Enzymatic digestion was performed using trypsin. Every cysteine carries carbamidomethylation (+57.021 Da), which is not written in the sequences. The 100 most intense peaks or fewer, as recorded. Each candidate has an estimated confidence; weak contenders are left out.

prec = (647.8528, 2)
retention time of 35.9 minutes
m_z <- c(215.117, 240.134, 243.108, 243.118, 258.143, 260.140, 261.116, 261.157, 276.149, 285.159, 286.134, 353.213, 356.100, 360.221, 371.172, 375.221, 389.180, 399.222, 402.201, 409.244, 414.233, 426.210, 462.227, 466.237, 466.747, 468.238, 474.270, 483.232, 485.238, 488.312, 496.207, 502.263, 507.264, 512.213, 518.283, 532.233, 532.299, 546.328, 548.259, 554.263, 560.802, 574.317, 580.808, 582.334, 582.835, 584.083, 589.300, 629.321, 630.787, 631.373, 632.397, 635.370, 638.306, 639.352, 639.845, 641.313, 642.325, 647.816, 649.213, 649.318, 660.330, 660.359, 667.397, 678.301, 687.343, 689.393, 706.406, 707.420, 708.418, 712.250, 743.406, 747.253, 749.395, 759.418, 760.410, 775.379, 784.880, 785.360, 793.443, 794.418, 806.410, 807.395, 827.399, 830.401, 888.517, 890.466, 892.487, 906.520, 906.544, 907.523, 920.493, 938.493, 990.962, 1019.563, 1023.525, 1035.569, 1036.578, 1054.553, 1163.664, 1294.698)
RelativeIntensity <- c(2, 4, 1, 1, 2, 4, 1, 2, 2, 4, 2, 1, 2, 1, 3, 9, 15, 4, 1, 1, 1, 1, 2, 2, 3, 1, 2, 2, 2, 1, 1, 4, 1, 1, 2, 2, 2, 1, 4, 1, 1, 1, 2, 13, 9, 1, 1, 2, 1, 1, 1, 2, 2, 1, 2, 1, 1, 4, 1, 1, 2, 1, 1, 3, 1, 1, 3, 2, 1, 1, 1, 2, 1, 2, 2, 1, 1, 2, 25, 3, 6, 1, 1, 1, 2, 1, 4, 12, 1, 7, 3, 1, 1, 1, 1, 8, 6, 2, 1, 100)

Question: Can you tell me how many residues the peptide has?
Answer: The peptide is 11 residues long.

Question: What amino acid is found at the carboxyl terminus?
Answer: Lysine, K.

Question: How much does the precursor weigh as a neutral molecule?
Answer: Applying (m/z − 1.00728) × 2 yields 1293.691 Da.

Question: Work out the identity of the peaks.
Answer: 276.149 (y2+) | 375.221 (y3+) | 488.312 (y4+) | 635.370 (y5+) | 1035.569 (y9+) | 518.283 (y9++) | 1163.664 (y10+) | 582.334 (y10++) | 260.140 (b2+) | 474.270 (b4+) | 660.330 (b6+) | 807.395 (b7+) | 920.493 (b8+) | 1019.563 (b9+) | 258.143 (y2-H2O+) | 243.118 (b2-NH3+) | 642.325 (b6-H2O+) | 892.487 (a8+) | 639.352 (p-NH3++) | 1294.698 (p+) | 582.835 (y10++ iso1) | 1036.578 (y9+ iso1)

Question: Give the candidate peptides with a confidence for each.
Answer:
- MKTLGEFIVEK (prob. 0.99)

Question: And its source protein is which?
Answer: Fructose-1,6-bisphosphatase class 1 (fbp, Q8XCF0, Escherichia coli), residues 1 to 11.

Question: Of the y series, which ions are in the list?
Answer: y2, y3, y4, y5, y9 and y10.

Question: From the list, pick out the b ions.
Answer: b2, b4, b6, b7, b8 and b9.

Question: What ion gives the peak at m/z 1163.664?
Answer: mz=1163.664; ion=y10+; description=the last 10 residues (KTLGEFIVEK), charge 1+